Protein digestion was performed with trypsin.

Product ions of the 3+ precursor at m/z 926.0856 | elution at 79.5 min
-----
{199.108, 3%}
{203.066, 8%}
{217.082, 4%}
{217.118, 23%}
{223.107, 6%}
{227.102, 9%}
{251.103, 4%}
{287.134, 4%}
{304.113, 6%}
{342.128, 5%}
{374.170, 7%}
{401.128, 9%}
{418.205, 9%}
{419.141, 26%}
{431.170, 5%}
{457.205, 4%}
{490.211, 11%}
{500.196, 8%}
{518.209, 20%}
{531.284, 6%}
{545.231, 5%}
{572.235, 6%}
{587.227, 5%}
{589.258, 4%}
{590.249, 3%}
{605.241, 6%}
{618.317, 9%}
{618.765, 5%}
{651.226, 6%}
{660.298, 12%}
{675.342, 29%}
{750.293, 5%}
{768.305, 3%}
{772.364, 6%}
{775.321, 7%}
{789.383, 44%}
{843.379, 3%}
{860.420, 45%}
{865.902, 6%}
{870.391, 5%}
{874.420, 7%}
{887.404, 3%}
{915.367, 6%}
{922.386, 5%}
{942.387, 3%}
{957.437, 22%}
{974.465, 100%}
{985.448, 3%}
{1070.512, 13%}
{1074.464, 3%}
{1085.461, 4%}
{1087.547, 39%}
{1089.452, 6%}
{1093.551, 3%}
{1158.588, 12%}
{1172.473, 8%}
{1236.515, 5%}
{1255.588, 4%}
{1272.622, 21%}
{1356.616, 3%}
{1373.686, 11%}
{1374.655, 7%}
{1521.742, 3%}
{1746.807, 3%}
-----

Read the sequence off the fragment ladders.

Precursor m/z 926.0856, charge 3+, neutral mass 2775.235 Da.

Take water plus a proton (19.018) as the start and read the y series from the C-terminus:
y? 418.205: +399.187 = residues not identified by this step
y? 531.284: +113.079 = L/I
y? 618.317: +87.033 = S
y? 675.342: +57.025 = G
y? 789.383: +114.041 = N
y? 860.420: +71.037 = A
y? 974.465: +114.045 = N
y? 1087.547: +113.082 = L/I
y? 1158.588: +71.041 = A
y? 1272.622: +114.034 = N
y? 1373.686: +101.064 = T
Interval from the last y ion to the full peptide (MH+): 1402.56 = residues not identified by this step

b series, N-terminal residue first, counted from a proton (1.007):
b2 203.066: +202.059 = a gap that could be A + M, or D + S
b3 304.113: +101.047 = T
b4 419.141: +115.028 = D
b5 518.209: +99.068 = V
b6 605.241: +87.032 = S
b7 768.305: +163.064 = Y
b8 915.367: +147.062 = F

b 915.367 plus y 1373.686 differs from the neutral mass plus two protons by 488.20 = residues not identified by this step

From these steps alone: (202.059 Da)TDVSYF(488.20 Da)TNALNANGSL(399.187 Da). L is written for L/I.

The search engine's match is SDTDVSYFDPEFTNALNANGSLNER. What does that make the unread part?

202.059 = SD (calculated 202.059)
488.20 = DPEF (calculated 488.191)
399.187 = NER (calculated 399.187)
The whole peptide comes to 2775.226 Da, against 2775.235 measured.

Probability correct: 99%
Peak labels: 199.108 -> internal PE-CO, 203.066 -> b2, 217.082 -> internal DT, 223.107 -> internal SY-CO, 227.102 -> internal PE, 251.103 -> internal SY, 287.134 -> y2-NH3, 304.113 -> b3, 342.128 -> internal DPE, 374.170 -> internal PEF, 401.128 -> b4-H2O, 418.205 -> y3, 419.141 -> b4, 490.211 -> a5, 500.196 -> b5-H2O, 518.209 -> b5, 531.284 -> y4, 587.227 -> b6-H2O, 589.258 -> internal PEFTN, 605.241 -> b6, 618.317 -> y5, 660.298 -> internal PEFTNA, 675.342 -> y6, 750.293 -> b7-H2O, 768.305 -> b7, 772.364 -> y7-NH3, 789.383 -> y7, 860.420 -> y8, 915.367 -> b8, 957.437 -> y9-NH3, 974.465 -> y9, 1070.512 -> y10-NH3, 1087.547 -> y10, 1158.588 -> y11, 1255.588 -> y12-NH3, 1272.622 -> y12, 1373.686 -> y13